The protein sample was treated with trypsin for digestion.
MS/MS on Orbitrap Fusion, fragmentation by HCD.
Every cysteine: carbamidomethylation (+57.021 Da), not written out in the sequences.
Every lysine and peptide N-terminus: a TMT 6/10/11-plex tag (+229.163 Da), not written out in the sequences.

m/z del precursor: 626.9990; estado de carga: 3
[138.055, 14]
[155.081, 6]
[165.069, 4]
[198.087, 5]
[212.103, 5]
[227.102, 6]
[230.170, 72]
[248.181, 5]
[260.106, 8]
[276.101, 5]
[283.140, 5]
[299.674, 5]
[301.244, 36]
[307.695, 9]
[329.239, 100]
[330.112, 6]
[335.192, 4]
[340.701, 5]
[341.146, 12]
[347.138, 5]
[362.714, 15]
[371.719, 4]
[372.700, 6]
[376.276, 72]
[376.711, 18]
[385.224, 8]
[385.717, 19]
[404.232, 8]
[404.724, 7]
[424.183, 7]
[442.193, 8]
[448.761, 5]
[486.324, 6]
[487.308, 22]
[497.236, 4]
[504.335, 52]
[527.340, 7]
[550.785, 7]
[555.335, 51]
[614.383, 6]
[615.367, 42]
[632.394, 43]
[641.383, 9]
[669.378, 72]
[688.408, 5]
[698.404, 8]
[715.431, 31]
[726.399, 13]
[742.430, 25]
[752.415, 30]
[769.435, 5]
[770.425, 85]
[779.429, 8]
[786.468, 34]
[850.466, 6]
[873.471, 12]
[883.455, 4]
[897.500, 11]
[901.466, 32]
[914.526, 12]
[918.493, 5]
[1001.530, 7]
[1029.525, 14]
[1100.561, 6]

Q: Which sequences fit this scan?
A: VPENTMQAM(ox)QQK (confidence 99%)

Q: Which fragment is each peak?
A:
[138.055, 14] [unknown]
[155.081, 6] [unknown]
[165.069, 4] [unknown]
[198.087, 5] [unknown]
[212.103, 5] [unknown]
[227.102, 6] [internal PE]
[230.170, 72] [whole tag]
[248.181, 5] [unknown]
[260.106, 8] [internal MQ]
[276.101, 5] [internal M(ox)Q]
[283.140, 5] [unknown]
[299.674, 5] [unknown]
[301.244, 36] [a1]
[307.695, 9] [unknown]
[329.239, 100] [b1]
[330.112, 6] [unknown]
[335.192, 4] [unknown]
[340.701, 5] [unknown]
[341.146, 12] [internal PEN]
[347.138, 5] [internal NTM]
[362.714, 15] [unknown]
[371.719, 4] [unknown]
[372.700, 6] [unknown]
[376.276, 72] [y1]
[376.711, 18] [unknown]
[385.224, 8] [unknown]
[385.717, 19] [unknown]
[404.232, 8] [unknown]
[404.724, 7] [unknown]
[424.183, 7] [unknown]
[442.193, 8] [internal PENT]
[448.761, 5] [unknown]
[486.324, 6] [y2-H2O]
[487.308, 22] [y2-NH3]
[497.236, 4] [unknown]
[504.335, 52] [y2]
[527.340, 7] [a3]
[550.785, 7] [unknown]
[555.335, 51] [b3]
[614.383, 6] [y3-H2O]
[615.367, 42] [y3-NH3]
[632.394, 43] [y3]
[641.383, 9] [a4]
[669.378, 72] [b4]
[688.408, 5] [unknown]
[698.404, 8] [unknown]
[715.431, 31] [y4-CH4SO]
[726.399, 13] [unknown]
[742.430, 25] [a5]
[752.415, 30] [b5-H2O]
[769.435, 5] [unknown]
[770.425, 85] [b5]
[779.429, 8] [y4]
[786.468, 34] [y5-CH4SO]
[850.466, 6] [y5]
[873.471, 12] [a6]
[883.455, 4] [b6-H2O]
[897.500, 11] [unknown]
[901.466, 32] [b6]
[914.526, 12] [y6-CH4SO]
[918.493, 5] [unknown]
[1001.530, 7] [a7]
[1029.525, 14] [b7]
[1100.561, 6] [b8]

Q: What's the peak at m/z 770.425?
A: You are looking at b5 at m/z 770.425, which corresponds to the first 5 residues (VPENT), charge 1+.

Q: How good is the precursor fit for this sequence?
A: Taking 626.9988 as the calculated m/z, the error equals +0.4 ppm.

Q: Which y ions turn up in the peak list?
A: y1, y2, y3, y4 and y5.